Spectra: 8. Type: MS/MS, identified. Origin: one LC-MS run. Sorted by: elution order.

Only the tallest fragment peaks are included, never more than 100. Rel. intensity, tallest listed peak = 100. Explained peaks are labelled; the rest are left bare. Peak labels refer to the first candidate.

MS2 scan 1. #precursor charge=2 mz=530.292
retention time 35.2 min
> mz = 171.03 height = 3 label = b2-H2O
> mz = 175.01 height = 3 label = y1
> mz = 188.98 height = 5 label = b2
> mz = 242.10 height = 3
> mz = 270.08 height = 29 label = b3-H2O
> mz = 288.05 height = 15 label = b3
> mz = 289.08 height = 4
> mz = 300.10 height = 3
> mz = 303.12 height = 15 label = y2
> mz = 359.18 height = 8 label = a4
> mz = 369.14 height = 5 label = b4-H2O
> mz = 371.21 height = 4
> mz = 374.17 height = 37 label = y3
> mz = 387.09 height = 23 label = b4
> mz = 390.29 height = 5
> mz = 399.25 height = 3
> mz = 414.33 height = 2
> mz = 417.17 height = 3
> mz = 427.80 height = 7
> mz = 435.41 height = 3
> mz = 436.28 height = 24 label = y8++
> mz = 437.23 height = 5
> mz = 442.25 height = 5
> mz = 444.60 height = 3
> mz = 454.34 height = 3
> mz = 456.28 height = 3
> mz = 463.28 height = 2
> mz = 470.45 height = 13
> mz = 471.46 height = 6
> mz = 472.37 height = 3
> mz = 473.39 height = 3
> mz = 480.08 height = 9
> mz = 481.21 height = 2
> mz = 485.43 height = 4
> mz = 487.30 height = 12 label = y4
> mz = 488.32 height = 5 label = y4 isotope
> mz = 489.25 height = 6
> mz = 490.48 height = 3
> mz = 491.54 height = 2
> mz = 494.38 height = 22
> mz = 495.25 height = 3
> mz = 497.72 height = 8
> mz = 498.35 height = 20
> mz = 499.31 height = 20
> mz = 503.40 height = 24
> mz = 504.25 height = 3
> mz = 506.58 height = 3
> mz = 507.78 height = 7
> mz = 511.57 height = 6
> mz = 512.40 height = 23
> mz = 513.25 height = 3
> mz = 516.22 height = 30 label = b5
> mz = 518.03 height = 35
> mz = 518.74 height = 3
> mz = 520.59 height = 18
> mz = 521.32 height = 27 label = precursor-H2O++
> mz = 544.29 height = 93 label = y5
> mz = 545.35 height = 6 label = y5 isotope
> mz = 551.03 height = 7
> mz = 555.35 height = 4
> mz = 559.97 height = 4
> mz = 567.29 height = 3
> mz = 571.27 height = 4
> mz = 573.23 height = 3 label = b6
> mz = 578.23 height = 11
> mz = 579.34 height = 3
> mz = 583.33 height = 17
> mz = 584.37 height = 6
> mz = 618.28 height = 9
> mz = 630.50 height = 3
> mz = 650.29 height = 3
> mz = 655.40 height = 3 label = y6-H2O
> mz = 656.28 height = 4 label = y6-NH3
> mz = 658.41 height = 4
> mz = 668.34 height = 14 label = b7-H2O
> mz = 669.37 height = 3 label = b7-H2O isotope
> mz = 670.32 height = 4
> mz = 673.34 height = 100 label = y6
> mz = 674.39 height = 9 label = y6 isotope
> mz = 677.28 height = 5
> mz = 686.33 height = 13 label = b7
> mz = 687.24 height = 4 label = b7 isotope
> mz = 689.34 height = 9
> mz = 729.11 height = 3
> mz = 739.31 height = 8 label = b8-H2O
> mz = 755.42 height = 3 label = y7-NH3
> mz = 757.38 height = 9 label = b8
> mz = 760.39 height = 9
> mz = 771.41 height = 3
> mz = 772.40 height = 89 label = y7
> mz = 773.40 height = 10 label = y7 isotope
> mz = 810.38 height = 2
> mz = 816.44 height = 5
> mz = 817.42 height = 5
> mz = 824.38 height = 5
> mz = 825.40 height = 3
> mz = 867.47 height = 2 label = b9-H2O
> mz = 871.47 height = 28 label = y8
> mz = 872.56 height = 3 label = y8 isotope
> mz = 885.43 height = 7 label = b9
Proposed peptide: TSVVEGLAQR
Probability: 0.99
Theoretical neutral mass: 1058.5720 Da | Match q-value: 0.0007 | Measured neutral mass: 1058.569 Da

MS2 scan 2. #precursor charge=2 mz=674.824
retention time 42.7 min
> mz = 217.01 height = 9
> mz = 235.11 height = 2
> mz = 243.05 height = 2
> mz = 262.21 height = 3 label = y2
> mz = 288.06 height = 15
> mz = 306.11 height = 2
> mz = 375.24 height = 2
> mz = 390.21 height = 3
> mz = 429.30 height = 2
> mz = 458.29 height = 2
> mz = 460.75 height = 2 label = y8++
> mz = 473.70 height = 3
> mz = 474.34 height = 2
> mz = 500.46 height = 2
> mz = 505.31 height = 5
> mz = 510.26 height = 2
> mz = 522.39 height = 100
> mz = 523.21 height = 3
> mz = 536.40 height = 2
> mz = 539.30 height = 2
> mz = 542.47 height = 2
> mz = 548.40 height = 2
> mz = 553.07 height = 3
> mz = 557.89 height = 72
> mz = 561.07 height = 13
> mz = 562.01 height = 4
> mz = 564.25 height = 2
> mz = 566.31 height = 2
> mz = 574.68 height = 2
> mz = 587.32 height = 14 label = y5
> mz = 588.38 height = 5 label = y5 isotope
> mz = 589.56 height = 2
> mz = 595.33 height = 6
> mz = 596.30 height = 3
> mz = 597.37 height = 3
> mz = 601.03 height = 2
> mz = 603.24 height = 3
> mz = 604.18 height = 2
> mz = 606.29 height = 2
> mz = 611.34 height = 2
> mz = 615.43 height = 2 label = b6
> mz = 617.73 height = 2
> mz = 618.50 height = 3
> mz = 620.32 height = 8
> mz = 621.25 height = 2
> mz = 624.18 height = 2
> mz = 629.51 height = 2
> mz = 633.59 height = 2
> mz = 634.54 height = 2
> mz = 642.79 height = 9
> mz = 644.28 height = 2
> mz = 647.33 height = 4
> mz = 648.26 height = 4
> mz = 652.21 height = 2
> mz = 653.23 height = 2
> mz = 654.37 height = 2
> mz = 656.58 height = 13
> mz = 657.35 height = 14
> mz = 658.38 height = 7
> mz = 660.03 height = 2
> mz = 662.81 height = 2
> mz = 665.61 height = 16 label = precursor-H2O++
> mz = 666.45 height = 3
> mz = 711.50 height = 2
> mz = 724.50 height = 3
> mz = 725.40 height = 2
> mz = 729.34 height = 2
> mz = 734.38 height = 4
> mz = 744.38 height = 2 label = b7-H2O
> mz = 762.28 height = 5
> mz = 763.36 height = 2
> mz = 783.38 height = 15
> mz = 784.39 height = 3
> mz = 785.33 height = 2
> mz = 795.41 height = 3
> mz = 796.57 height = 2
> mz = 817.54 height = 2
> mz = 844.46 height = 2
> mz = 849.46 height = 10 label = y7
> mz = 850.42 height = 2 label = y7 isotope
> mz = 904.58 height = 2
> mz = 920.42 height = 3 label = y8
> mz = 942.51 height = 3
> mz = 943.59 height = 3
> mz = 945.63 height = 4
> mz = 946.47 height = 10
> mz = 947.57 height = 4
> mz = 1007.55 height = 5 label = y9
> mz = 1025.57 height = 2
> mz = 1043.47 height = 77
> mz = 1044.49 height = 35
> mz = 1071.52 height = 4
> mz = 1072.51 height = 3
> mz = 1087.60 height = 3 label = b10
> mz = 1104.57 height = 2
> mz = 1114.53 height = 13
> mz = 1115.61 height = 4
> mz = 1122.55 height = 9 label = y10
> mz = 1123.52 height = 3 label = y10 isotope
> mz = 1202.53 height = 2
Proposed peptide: ILDSADM(+15.99)PLDSR
Probability: 0.90
Theoretical neutral mass: 1347.6340 Da | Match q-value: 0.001 | Measured neutral mass: 1347.633 Da

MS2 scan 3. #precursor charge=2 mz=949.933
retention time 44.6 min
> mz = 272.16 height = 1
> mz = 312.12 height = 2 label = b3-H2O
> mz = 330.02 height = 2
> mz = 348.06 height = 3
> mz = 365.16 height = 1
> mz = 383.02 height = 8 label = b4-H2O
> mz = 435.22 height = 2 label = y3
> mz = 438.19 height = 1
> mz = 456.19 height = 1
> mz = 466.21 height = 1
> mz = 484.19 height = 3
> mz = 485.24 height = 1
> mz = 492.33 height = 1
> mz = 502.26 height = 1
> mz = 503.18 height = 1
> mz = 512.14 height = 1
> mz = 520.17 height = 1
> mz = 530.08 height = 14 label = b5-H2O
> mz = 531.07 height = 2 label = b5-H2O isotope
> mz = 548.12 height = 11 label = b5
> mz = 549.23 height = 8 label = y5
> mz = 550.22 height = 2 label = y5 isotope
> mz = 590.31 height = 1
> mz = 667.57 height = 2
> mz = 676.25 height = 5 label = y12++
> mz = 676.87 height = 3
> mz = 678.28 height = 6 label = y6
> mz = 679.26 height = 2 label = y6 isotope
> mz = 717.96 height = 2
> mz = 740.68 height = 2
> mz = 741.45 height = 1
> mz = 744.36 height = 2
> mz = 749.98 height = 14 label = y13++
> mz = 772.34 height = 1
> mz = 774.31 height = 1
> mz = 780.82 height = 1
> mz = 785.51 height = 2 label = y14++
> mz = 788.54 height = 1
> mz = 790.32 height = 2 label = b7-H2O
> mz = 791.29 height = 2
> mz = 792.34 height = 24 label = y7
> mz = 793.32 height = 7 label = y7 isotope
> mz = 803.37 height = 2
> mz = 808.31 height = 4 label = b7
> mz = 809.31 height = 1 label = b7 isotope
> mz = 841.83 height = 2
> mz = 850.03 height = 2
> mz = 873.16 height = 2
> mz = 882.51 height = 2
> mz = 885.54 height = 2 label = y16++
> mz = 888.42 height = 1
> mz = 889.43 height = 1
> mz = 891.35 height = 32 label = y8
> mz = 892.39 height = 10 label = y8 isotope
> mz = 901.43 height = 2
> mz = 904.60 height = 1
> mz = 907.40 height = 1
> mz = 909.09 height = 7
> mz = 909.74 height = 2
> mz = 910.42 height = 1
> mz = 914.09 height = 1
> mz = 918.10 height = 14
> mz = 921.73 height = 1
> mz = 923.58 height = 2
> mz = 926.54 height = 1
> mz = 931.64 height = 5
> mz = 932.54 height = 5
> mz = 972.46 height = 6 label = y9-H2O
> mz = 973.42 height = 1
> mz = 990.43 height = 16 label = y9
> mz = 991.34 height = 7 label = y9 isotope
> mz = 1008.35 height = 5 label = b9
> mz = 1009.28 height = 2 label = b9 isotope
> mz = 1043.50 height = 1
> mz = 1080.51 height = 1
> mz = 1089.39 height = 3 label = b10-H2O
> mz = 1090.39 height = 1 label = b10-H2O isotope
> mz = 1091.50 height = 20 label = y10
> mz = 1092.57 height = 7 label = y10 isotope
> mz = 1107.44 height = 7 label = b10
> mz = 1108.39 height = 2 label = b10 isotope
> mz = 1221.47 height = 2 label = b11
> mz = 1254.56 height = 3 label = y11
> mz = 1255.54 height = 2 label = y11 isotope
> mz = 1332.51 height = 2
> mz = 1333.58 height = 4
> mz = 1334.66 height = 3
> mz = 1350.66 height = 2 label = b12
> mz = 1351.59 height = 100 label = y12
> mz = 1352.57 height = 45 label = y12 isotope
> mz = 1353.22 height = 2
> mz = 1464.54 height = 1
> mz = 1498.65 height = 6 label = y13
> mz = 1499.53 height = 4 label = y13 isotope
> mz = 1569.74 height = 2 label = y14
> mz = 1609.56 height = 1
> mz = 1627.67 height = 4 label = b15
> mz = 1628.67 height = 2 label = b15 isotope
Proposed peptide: EAEAM(+15.99)PYTVVNEGGYPR
Probability: 0.99
Theoretical neutral mass: 1897.8516 Da | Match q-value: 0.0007 | Measured neutral mass: 1897.851 Da

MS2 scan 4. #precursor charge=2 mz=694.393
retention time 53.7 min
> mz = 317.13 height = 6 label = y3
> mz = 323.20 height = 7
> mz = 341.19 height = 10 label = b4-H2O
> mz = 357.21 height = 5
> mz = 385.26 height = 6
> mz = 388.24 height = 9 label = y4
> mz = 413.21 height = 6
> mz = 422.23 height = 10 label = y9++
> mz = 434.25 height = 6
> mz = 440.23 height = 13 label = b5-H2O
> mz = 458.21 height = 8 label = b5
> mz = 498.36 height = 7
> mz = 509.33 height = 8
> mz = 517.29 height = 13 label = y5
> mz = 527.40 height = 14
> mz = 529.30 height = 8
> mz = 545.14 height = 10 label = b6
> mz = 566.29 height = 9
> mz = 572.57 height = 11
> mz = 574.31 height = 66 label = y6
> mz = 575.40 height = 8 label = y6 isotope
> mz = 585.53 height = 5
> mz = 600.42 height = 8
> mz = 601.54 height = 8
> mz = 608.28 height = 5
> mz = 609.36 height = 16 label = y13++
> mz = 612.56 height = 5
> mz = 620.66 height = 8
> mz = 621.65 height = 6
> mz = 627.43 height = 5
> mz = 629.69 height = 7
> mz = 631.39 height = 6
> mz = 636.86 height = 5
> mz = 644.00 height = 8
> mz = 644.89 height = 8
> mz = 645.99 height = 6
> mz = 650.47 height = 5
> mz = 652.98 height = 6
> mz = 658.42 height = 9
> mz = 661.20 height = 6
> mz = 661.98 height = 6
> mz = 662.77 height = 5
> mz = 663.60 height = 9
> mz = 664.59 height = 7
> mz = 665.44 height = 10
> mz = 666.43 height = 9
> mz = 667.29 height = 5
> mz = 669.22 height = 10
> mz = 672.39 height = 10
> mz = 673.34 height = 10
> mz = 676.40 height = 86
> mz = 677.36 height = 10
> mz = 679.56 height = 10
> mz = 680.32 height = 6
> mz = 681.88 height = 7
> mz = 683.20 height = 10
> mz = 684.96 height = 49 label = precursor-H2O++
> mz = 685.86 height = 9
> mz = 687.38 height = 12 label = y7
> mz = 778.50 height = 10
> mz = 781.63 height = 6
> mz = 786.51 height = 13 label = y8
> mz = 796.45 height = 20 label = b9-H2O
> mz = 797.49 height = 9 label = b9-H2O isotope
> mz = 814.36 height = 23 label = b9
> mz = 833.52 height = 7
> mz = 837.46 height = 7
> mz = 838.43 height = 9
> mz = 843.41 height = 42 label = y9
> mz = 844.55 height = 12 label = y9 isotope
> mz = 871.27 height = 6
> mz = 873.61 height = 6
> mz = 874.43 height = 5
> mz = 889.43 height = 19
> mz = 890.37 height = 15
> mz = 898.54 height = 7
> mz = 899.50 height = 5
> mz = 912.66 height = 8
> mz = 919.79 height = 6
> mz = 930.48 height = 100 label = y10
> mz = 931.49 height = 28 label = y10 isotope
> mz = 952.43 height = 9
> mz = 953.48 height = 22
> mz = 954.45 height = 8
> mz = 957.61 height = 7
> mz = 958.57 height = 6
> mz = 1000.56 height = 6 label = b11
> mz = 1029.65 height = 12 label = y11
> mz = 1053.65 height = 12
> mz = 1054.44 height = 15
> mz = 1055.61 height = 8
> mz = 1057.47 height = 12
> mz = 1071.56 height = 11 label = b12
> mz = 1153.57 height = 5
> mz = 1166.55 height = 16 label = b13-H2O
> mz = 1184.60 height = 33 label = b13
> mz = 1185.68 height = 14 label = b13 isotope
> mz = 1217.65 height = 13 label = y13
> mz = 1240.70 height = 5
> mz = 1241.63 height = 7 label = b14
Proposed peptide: AVSTVSGVLGEAIGK
Probability: 0.99
Theoretical neutral mass: 1386.7718 Da | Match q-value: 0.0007 | Measured neutral mass: 1386.771 Da

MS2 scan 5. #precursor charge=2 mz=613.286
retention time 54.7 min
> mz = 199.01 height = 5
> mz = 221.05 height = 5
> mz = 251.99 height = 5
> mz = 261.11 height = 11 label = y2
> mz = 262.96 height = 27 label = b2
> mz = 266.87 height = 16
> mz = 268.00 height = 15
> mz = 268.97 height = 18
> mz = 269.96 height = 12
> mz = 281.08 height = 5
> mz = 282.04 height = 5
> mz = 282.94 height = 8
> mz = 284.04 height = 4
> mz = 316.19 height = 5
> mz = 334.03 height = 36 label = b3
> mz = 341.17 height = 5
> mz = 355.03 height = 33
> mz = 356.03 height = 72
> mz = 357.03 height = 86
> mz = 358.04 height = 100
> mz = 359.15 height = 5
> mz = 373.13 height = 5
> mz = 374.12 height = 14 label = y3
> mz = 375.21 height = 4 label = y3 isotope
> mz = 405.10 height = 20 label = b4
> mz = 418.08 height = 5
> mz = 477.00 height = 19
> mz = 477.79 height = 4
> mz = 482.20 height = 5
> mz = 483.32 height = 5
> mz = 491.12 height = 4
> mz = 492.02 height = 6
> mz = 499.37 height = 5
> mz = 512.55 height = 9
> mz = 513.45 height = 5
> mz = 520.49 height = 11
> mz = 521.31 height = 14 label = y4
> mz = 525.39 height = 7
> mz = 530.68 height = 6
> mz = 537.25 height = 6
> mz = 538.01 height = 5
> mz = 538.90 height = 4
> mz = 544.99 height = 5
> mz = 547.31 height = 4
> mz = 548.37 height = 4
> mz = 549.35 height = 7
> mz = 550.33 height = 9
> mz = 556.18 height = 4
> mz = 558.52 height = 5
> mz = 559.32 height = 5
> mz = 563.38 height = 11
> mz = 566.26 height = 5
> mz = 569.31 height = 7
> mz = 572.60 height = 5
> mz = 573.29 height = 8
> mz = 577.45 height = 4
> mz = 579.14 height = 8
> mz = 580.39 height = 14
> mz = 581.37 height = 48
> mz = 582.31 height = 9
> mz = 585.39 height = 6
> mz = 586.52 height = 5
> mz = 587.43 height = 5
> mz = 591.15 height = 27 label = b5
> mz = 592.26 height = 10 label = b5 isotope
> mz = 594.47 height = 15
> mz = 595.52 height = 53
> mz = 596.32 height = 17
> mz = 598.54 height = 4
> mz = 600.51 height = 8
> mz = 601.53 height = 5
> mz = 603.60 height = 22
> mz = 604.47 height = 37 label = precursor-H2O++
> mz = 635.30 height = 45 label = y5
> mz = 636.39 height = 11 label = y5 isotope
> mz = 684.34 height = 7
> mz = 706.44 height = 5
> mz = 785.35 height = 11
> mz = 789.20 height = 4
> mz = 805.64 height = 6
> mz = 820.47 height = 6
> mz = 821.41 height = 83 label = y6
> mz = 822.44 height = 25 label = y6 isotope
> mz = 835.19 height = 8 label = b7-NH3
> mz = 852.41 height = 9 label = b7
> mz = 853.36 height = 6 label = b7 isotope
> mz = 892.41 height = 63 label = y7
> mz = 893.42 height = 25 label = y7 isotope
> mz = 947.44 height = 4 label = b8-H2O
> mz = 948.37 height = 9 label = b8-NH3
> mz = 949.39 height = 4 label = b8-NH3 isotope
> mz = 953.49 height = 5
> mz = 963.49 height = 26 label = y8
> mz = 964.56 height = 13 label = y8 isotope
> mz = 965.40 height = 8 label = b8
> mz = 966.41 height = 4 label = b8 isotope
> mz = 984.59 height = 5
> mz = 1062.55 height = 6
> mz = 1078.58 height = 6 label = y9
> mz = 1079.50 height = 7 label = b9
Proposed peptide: M(+15.99)DAAWNFINK
Probability: 0.99
Theoretical neutral mass: 1224.5597 Da | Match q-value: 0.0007 | Measured neutral mass: 1224.557 Da

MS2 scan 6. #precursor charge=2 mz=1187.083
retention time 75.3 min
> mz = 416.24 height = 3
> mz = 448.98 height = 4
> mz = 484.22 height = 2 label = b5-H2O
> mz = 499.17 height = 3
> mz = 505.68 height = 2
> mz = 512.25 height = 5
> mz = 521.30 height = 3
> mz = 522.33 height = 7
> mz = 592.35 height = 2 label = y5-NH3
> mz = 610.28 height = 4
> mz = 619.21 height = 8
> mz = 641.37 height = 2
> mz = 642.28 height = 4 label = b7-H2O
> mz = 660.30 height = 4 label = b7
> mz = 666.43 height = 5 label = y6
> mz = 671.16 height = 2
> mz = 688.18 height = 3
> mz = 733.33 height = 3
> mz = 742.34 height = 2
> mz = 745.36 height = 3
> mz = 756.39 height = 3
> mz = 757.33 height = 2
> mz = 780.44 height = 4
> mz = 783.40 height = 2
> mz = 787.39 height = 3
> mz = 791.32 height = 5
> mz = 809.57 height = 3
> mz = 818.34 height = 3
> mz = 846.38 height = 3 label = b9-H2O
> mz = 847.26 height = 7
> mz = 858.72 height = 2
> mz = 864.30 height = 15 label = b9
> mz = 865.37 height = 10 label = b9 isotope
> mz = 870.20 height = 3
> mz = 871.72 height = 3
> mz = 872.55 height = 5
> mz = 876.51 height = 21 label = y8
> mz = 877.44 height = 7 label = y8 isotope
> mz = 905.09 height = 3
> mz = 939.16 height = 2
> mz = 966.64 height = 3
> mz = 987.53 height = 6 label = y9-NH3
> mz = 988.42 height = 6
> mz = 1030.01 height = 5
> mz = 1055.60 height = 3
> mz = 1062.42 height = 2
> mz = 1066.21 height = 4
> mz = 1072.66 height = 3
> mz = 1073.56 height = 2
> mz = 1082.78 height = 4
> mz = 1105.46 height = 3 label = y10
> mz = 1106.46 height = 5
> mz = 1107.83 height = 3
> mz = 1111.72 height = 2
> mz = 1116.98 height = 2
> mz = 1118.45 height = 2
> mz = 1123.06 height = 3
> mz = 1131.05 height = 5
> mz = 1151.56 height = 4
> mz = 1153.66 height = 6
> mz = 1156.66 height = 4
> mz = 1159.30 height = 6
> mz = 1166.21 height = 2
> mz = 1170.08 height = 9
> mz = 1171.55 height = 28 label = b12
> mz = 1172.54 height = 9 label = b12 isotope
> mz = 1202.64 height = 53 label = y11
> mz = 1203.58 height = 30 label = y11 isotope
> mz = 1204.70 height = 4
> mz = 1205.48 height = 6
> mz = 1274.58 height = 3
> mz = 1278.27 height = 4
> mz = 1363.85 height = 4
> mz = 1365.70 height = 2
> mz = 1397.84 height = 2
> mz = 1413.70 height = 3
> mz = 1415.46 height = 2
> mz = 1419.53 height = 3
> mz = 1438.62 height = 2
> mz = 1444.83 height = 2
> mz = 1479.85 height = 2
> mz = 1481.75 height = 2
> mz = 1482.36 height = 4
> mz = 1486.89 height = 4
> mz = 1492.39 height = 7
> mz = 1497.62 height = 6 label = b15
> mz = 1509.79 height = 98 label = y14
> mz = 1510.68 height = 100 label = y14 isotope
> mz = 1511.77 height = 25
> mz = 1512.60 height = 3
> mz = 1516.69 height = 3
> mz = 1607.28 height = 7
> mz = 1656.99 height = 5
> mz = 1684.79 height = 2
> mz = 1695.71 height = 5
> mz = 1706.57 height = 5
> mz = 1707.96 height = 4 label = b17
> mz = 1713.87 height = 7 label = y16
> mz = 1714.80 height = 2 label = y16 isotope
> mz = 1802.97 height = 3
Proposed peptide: LDSADASGFPPIPTQPIGFEDAK
Probability: 0.90
Theoretical neutral mass: 2372.1536 Da | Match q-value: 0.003 | Measured neutral mass: 2372.151 Da

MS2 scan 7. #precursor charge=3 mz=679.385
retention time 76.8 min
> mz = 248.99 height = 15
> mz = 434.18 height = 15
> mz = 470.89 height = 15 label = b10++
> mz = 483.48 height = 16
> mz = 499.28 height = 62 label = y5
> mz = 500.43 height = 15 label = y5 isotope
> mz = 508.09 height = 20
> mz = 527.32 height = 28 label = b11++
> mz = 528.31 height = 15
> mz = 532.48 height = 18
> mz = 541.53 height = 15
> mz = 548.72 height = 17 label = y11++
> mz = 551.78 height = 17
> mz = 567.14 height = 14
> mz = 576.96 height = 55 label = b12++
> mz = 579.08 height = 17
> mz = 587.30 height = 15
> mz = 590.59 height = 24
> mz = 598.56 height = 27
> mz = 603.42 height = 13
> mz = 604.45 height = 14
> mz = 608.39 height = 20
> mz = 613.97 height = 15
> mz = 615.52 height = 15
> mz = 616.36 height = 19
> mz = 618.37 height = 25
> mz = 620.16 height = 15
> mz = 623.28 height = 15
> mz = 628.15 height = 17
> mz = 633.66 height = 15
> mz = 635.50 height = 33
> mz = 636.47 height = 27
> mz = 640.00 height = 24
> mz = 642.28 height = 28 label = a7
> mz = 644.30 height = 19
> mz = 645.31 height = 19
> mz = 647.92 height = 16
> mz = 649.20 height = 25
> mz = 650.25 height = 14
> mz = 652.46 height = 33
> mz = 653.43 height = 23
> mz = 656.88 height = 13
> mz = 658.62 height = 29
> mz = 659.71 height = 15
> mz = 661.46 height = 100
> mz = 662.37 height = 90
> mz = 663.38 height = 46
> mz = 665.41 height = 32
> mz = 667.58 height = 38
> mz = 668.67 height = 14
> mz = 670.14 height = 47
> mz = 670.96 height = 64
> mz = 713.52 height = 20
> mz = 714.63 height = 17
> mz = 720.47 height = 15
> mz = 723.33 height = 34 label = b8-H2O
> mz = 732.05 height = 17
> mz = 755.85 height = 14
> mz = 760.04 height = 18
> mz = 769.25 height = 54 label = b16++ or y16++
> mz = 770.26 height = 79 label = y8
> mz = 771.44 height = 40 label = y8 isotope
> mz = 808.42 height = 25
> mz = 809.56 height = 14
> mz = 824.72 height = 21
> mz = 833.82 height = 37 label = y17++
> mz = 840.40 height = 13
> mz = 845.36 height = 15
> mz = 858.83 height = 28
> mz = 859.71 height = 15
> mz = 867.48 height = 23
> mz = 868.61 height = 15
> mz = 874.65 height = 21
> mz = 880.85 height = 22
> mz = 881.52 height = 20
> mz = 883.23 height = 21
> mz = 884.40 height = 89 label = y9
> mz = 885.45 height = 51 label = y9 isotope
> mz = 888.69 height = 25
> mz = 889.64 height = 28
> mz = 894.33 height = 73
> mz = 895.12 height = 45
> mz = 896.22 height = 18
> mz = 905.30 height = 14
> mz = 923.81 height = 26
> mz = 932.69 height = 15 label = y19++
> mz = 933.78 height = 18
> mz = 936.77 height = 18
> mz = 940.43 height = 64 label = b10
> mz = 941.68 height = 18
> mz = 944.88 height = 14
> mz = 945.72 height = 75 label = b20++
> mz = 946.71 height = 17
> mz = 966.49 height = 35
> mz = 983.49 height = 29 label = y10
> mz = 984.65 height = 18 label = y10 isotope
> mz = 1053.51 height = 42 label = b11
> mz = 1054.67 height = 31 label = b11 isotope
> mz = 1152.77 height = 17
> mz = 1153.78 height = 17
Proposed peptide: TAVVEGLAQAIVNGDVPAAIK
Probability: 0.99
Theoretical neutral mass: 2035.1314 Da | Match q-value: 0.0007 | Measured neutral mass: 2035.133 Da

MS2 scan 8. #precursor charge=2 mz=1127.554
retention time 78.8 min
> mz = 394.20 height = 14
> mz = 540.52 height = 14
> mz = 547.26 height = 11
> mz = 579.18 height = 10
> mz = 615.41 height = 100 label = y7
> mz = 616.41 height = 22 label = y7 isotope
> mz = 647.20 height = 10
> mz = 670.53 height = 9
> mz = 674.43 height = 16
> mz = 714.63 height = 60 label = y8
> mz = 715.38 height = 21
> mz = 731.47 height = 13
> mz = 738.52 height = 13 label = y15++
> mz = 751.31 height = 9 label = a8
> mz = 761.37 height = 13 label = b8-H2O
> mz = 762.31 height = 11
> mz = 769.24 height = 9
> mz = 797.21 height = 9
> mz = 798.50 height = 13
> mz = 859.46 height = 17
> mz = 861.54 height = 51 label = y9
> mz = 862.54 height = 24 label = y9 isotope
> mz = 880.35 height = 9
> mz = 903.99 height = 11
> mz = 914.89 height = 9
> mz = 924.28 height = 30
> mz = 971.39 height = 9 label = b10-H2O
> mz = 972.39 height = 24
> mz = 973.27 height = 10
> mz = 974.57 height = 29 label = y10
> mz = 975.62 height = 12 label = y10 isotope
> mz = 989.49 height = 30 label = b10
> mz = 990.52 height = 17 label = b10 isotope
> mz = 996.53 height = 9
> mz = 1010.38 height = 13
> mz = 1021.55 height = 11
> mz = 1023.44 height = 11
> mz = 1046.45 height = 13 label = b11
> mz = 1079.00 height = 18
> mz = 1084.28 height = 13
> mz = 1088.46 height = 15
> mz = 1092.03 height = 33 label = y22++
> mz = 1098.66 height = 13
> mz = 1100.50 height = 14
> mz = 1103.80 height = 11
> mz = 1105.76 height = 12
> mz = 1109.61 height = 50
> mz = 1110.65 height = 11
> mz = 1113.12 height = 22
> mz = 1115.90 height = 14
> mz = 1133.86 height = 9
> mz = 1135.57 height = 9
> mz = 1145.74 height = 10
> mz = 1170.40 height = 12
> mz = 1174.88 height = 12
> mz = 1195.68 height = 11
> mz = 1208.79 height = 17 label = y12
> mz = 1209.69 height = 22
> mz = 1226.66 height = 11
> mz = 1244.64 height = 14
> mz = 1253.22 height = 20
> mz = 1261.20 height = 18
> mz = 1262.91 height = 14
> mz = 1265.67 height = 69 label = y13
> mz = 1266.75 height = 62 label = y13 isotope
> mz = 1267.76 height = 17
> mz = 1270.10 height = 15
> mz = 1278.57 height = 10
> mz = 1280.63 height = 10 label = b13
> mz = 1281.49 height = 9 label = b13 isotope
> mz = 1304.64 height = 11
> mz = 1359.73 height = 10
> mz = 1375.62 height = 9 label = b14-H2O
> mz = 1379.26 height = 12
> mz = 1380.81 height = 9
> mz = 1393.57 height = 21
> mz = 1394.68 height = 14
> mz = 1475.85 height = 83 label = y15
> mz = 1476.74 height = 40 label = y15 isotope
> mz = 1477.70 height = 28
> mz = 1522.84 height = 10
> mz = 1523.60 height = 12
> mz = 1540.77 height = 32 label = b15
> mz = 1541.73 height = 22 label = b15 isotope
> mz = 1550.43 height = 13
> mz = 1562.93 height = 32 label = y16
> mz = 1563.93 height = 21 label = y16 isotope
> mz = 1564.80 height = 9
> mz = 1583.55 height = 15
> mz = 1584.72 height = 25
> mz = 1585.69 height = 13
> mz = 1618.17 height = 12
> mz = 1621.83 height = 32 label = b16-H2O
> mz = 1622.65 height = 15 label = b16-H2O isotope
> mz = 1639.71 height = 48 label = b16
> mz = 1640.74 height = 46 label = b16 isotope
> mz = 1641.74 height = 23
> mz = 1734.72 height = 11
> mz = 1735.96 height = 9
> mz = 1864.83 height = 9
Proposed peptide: AGFDEGDSPIGSFLFVGPTGVGK
Probability: 0.99
Theoretical neutral mass: 2253.0954 Da | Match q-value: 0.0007 | Measured neutral mass: 2253.093 Da

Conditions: For digestion, trypsin was used. MS2 spectra: CID, acquired on LTQ Orbitrap Velos. Fragments were measured at unit resolution, so match them within 0.5 m/z.